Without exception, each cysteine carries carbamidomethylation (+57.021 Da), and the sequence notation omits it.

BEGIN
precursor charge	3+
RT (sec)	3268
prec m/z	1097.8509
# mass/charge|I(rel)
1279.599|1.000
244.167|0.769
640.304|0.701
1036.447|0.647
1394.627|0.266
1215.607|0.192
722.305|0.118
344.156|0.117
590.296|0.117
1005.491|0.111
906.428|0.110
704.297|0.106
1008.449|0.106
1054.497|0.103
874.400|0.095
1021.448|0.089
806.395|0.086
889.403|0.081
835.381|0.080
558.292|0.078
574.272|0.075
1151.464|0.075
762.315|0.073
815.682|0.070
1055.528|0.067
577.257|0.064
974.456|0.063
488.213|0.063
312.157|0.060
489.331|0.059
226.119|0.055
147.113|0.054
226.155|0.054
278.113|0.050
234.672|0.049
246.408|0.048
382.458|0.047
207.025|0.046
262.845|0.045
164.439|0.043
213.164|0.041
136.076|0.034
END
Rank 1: ISEEYNVAVFVTNQMTADPGATM[Oxidation]TFQADPK (0.90)
Modifications: oxidation on M23 | Bond coverage: 10 of 29 | Organism: Homo sapiens | Order taken from the database: I1-V7, F10-A17, P19-A21, T22-M23, T24-F25, Q26-D28
What each peak is: Imm-Y (136.076); y1+ (147.113); internal PGA (226.119); y2-H2O+ (226.155); y2+ (244.167); internal YN (278.113); b3-H2O+ (312.157); internal TNQ (344.156); y5+ (558.292); y12++ (640.304); y7+ (806.395); b7+ (835.381); b8-NH3+ (889.403); b8+ (906.428); b9+ (1005.491); y9+ (1054.497); y12-CH4SO+ (1215.607); y12+ (1279.599); y13+ (1394.627)

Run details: Taxon: Homo sapiens. The protease used was trypsin. Peptide fragmentation: HCD.